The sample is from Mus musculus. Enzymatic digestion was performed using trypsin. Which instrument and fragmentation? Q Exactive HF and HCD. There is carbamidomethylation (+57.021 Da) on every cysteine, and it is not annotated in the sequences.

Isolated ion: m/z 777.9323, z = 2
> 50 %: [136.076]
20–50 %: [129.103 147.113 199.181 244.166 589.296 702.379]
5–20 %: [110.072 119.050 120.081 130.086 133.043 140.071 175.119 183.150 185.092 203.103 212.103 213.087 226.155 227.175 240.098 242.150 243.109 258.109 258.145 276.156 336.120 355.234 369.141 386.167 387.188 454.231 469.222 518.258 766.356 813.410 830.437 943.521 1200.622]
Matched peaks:
  147.113 y1
  276.156 y2
  518.258 y4
  589.296 y5
  702.379 y6
  830.437 y7
  943.521 y8
  1200.622 y10
  227.175 b2
  355.234 b3
  129.103 y1-H2O
  130.086 y1-NH3
  258.145 y2-H2O
  387.188 y3-NH3
  813.410 y7-NH3
  199.181 a2
  386.167 int QEQ
Call: ILQEQLQLANQEK (almost certain)
Elemental formula: C67H115N19O23
Theoretical neutral mass: 1553.8413 Da
Explained intensity: 44%
Backbone bonds with an ion: 9 of 12
Protein: Sodium channel and clathrin linker 1 (Sclt1, G5E861)
Position in protein: 132-144
Taxon: Mus musculus
Precursor neutral mass: 1553.850 Da
Residues whose order the peaks leave open: E4-Q5, N10-Q11